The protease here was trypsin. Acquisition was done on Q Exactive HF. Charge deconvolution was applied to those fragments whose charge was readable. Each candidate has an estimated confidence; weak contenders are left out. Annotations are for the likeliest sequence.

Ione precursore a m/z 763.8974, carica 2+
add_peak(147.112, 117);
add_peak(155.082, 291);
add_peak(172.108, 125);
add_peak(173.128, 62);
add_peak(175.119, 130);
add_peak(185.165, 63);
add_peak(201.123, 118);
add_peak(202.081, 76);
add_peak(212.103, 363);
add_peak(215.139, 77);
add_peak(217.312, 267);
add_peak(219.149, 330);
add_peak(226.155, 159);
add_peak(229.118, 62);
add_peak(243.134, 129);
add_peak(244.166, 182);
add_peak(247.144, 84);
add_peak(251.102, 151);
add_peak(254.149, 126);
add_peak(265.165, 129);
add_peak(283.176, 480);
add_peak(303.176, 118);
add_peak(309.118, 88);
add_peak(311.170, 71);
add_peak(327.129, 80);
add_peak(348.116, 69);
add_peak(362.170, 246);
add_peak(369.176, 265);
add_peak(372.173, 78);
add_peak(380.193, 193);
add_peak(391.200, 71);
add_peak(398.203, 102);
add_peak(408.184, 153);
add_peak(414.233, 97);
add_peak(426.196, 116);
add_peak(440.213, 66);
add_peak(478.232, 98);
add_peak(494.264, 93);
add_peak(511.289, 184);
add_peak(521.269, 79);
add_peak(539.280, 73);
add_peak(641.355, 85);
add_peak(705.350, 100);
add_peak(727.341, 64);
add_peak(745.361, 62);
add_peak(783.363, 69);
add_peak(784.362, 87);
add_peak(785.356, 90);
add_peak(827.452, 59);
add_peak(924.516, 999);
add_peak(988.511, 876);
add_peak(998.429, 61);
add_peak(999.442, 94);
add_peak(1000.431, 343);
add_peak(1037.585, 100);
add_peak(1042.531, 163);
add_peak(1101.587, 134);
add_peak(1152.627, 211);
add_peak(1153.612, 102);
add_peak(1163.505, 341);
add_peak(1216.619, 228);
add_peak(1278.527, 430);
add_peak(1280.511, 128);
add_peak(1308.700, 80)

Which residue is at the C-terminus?
It is lysine (K).

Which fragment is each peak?
y1 147.112
b2 155.082
b3 212.103
y2-H2O 226.155
y2 244.166
int(PGV) 254.149
a4 283.176
b4 311.170
int(PGVD) 369.176
y3 391.200
a5 398.203
b5-H2O 408.184
y4-CH4SO 414.233
b5 426.196
y4 478.232
a6 511.289
b6-H2O 521.269
b6 539.280
y6-CH4SO 641.355
y9-CH4SO 924.516
y9 988.511
y10 1101.587
y11-CH4SO 1152.627
y11 1216.619

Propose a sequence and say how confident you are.
GPGVDLPSVNLSM[Oxidation]PK (prob. 99%)

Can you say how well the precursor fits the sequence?
m/z calculated: 763.8978. Resulting error: -0.5 ppm.

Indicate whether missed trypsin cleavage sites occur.
The peptide contains none.

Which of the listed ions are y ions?
y1, y2, y3, y4, y9, y10 and y11.